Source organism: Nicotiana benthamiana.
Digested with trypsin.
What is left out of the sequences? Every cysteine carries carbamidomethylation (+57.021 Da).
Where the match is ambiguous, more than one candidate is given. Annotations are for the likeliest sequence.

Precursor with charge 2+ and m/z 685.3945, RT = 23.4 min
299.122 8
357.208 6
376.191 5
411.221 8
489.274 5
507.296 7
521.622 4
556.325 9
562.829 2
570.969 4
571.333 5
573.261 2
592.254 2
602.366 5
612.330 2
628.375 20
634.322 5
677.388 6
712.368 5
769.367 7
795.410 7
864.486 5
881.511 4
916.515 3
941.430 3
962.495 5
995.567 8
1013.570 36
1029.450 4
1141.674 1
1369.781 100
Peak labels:
376.191,y3
489.274,y4
602.366,y5
916.515,y8
1013.570,y9
507.296,y9++
1141.674,y10
571.333,y10++
357.208,b3
881.511,b8
995.567,y9-H2O
562.829,y10-NH3++
864.486,b8-NH3
1369.781,precursor
Candidate: DIKPSNLLINSR (very strong, 99%)
Theoretical neutral mass: 1368.7725 Da; Mass error: +1.4 ppm; Bond coverage: 6 of 11; Order not shown by the fragments: D1-I2, S5-L7, N10-R12